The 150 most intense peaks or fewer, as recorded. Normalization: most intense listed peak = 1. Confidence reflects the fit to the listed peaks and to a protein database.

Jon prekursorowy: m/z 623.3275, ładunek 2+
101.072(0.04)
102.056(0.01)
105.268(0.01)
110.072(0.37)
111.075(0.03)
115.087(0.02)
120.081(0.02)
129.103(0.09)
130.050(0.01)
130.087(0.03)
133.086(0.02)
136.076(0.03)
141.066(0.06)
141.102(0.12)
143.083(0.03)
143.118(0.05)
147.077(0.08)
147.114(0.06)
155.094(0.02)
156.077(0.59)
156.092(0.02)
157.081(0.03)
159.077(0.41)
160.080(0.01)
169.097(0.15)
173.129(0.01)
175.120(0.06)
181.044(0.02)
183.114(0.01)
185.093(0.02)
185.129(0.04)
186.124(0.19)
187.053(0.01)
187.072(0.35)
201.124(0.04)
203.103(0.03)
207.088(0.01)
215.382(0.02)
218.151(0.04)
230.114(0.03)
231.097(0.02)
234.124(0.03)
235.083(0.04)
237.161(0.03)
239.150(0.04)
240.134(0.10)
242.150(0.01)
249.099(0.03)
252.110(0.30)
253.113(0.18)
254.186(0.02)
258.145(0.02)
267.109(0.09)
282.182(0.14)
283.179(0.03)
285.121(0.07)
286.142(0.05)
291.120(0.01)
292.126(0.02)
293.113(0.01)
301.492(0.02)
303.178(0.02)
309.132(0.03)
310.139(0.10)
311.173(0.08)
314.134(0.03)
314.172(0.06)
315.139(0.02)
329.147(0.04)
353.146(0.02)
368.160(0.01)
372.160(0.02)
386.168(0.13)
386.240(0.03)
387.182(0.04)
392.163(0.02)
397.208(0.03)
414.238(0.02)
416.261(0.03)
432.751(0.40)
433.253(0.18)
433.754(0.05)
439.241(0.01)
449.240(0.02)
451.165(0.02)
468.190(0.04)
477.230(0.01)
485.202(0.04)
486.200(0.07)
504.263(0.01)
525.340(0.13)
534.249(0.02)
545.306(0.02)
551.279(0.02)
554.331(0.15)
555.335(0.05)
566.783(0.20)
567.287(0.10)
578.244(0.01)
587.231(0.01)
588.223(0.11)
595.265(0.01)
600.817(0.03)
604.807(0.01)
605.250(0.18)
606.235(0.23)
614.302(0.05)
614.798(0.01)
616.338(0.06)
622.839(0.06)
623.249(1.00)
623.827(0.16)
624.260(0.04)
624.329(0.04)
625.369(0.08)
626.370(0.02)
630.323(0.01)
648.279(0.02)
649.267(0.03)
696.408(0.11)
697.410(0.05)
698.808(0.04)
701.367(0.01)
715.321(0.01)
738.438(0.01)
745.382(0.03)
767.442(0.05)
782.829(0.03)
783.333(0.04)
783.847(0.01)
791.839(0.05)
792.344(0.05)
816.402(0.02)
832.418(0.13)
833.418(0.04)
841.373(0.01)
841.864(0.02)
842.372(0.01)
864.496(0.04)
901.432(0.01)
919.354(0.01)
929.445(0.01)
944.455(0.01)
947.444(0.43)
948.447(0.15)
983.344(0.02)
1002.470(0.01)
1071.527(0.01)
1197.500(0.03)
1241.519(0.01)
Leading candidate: LK[Carbamidomethyl]DSEAELQR, probability 0.40
Precursor neutral mass: 1244.640 Da
Peak identities: y1 175.120 | y2 303.178 | y3 416.261 | y4 545.306 | y5 616.338 | y6 745.382 | y7 832.418 | y8 947.444 | y9++ 566.783 | b3 414.238 | b9 1071.527 | y8-H2O 929.445 | b2-NH3 282.182 | b3-NH3 397.208 | a3 386.240 | Q immonium 101.072 | E immonium 102.056 | y9++ isotope 567.287 | y7 isotope 833.418 | y8 isotope 948.447

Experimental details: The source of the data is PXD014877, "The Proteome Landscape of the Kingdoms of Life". The sample: organism: Gallus gallus; fraction: high-pH fraction 7. The protease here was trypsin. MS2 spectra: HCD, acquired on Q Exactive.